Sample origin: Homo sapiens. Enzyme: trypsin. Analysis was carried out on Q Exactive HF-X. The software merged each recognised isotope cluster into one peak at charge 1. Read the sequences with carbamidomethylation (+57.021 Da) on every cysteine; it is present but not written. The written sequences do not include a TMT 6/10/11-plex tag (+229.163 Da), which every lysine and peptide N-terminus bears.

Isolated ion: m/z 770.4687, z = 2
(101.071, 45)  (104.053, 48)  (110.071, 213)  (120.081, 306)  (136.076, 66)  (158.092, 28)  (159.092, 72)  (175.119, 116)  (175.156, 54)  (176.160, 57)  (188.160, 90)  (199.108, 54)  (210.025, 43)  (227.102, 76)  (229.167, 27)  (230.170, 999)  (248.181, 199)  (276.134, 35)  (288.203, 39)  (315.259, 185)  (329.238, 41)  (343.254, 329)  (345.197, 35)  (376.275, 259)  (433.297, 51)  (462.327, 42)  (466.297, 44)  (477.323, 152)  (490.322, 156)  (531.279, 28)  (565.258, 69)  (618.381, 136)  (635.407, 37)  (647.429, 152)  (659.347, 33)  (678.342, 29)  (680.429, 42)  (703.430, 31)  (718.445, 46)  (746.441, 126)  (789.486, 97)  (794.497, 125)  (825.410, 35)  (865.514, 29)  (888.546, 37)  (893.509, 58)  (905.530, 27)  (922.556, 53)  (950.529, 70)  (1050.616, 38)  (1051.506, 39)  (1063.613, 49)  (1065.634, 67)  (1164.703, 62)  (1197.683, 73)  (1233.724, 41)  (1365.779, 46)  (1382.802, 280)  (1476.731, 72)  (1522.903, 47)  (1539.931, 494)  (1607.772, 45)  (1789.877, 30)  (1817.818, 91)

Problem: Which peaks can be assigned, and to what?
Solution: 376.28 -> y_1 +K; 477.32 -> y_2 +T; 647.43 -> y_4 +GL; 794.50 -> y_5 +F; 922.56 -> y_6 +Q; 1050.62 -> y_7 +Q; 1197.68 -> y_8 +F; 343.25 -> b_1 +L; 490.32 -> b_2 +F; 618.38 -> b_3 +Q; 746.44 -> b_4 +Q; 893.51 -> b_5 +F; 950.53 -> b_6 +G; 1063.61 -> b_7 +L; 905.53 -> y_6-17; 315.26 -> a_1; 462.33 -> a_2; 718.45 -> a_4; 865.51 -> a_5; 1539.93 -> parent; 101.07 -> Q immonium; 120.08 -> F immonium; 230.17 -> tag ion

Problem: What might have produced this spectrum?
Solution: LFQQFGLTK (very high)

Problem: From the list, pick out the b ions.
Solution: b1, b2, b3, b4, b5, b6 and b7.

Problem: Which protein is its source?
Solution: Protein disulfide-isomerase A2 (PDIA2, Q13087), residues 210 to 218.